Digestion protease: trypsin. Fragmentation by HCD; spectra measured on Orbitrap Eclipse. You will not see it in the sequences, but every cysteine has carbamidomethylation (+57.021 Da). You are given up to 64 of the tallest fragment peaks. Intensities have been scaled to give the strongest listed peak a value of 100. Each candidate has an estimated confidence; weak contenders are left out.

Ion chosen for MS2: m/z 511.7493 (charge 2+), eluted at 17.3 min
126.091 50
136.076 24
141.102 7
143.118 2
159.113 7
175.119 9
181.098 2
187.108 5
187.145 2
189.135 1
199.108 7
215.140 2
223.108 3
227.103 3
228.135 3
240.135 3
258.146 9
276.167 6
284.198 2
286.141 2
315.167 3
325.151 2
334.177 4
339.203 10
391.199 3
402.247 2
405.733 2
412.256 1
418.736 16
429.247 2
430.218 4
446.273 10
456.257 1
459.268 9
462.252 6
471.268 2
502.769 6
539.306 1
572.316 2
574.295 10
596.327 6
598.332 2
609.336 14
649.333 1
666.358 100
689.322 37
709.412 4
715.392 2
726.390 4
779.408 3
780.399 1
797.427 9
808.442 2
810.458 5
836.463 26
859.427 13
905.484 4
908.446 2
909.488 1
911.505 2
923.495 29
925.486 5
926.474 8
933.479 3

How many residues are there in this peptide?
Residue count: 8.

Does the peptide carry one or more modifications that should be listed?
Yes, this peptide has acetylation on K2.

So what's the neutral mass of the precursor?
The value is 1021.484 Da, the product of (m/z − 1.00728) and 2.

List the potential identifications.
YK(ac)DDGNLR
Match confidence: confident, 99%
Other candidates: -

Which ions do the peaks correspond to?
126.091 is immonium K(ac)-NH3, 689.322 is y6, 136.076 is immonium Y, 859.427 is y7, 574.295 is y5, 459.268 is y4, 175.119 is y1, 334.177 is b2, 430.218 is y7++, 402.247 is y3, 143.118 is immonium K(ac)